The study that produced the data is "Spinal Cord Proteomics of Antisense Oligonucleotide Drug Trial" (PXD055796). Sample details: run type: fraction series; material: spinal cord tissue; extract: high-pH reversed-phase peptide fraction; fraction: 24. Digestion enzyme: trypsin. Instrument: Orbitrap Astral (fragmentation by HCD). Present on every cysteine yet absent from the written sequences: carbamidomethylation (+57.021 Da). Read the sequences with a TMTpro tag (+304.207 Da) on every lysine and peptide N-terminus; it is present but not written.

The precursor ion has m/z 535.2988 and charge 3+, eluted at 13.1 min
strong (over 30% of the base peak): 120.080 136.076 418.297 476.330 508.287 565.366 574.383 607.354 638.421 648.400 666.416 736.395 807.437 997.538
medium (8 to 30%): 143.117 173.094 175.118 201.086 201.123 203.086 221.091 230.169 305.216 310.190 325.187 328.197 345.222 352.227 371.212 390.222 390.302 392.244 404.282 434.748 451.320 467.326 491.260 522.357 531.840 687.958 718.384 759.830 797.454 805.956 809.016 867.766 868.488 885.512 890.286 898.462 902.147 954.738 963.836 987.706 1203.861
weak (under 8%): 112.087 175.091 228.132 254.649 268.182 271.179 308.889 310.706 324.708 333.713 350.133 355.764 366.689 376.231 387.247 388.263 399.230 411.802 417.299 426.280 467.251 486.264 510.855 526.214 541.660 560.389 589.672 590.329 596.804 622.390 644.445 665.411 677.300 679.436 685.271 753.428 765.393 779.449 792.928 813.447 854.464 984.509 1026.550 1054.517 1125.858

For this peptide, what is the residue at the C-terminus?
R (arginine).

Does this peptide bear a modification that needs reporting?
No reportable modification.

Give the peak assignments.
175.118 -> y1; 345.222 -> y3; 508.287 -> y4; 254.649 -> y4++; 607.354 -> y5; 736.395 -> y6; 807.437 -> y7; 418.297 -> b1; 565.366 -> b2; 666.416 -> b3; 797.454 -> b4; 868.488 -> b5; 997.538 -> b6; 271.179 -> y2-NH3; 328.197 -> y3-NH3; 491.260 -> y4-NH3; 590.329 -> y5-NH3; 718.384 -> y6-H2O; 648.400 -> b3-H2O; 779.449 -> b4-H2O; 390.302 -> a1; 638.421 -> a3; 173.094 -> int. AE-CO; 175.091 -> int. MA-CO; 201.086 -> int. AE; 203.086 -> int. MA; 221.091 -> int. YG; 112.087 -> imm. R-NH3; 120.080 -> imm. F; 136.076 -> imm. Y; 305.216 -> tag ion

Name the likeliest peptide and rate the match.
IFTMAEVYGIR
ID confidence: confident, 99%

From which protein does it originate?
Importin-9 (IPO9, Q96P70), residues 196 to 206.